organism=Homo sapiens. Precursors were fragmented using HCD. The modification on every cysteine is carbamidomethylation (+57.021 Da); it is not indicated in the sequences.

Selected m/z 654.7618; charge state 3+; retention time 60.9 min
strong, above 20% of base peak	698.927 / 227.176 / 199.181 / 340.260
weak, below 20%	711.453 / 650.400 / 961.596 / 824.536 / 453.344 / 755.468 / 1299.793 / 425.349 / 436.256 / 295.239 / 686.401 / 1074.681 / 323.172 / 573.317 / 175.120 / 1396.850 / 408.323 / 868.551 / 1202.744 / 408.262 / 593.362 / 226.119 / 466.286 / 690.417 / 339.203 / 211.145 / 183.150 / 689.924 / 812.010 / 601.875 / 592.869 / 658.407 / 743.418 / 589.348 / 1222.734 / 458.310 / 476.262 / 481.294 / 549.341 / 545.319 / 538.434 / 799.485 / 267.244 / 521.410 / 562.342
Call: LLLLLPPQLHLGPVLAVR
How sure: 0.99
Mods: none; Formula: C95H164N24O20; Monoisotopic mass: 1961.2554 Da; Mass error: +4.2 ppm; Intensity explained: 92%; Bond coverage: 12 of 17; Protein's organism: Homo sapiens; Measured neutral mass: 1961.264 Da; Stretches of unproven order: G12-V14, L15-V17
Identified fragments:
* 175.120 = y1
* 183.150 = LP-CO internal
* 199.181 = a2
* 211.145 = LP internal
* 226.119 = PQ internal
* 227.176 = b2
* 323.172 = PPQ internal
* 339.203 = PQL internal
* 340.260 = b3
* 425.349 = a4
* 436.256 = LPPQ internal
* 453.344 = b4
* 458.310 = y4
* 476.262 = PQLH internal
* 573.317 = PPQLH internal
* 589.348 = PQLHL internal
* 593.362 = y11-NH3²⁺
* 601.875 = y11²⁺
* 650.400 = y12²⁺
* 686.401 = PPQLHL internal
* 690.417 = y13-NH3²⁺
* 698.927 = y13²⁺
* 711.453 = y7
* 755.468 = y14²⁺
* 812.010 = y15²⁺
* 824.536 = y8
* 868.551 = y16²⁺
* 961.596 = y9
* 1074.681 = y10
* 1202.744 = y11
* 1299.793 = y12
* 1396.850 = y13